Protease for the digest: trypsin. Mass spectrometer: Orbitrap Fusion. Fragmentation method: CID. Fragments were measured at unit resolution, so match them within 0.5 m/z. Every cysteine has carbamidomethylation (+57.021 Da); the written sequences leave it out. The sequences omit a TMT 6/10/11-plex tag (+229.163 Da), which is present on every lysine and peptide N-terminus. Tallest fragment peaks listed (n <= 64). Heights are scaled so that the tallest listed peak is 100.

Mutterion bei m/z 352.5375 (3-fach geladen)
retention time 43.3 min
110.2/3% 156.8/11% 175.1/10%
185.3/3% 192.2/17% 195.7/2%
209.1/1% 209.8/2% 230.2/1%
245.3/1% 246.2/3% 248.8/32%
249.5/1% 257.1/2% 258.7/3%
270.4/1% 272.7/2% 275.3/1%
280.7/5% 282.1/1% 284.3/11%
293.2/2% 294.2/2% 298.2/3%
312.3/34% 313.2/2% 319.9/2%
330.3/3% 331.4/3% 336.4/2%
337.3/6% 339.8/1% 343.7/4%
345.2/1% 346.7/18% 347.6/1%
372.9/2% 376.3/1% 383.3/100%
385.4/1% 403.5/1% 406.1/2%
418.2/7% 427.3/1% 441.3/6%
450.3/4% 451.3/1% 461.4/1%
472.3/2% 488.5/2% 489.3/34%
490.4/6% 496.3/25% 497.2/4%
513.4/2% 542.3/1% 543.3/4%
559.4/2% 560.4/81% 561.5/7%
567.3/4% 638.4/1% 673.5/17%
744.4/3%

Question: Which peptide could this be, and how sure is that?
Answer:
- GMAALAHR 99%

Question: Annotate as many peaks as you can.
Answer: 383.3 y3; 560.4 b4; 489.3 b3; 312.3 y2; 248.8 y4++; 496.3 y4; 346.7 parent-H2O+++; 192.2 y3++; 673.5 b5; 284.3 y5++; 156.8 y2++; 175.1 y1; 418.2 b2; 561.5 b4 M+1; 337.3 b5++; 490.4 b3 M+1; 441.3 b7++; 280.7 b4++; 567.3 y5; 497.2 y4 M+1; 744.4 b6; 110.2 imm. H; 372.9 b6++; 319.9 y6++

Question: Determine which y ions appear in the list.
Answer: y1, y2, y3, y4, y5 and y6.

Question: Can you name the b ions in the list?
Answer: b2, b3, b4, b5, b6 and b7.

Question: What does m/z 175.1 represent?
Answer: Ion y1 is the peak at m/z 175.1: the last residue (R), charge 1+.

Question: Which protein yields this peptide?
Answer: 3'-5' exonuclease domain-containing protein (PAPYR_2681, A0ABQ8UNW7), residues 1277 to 1284.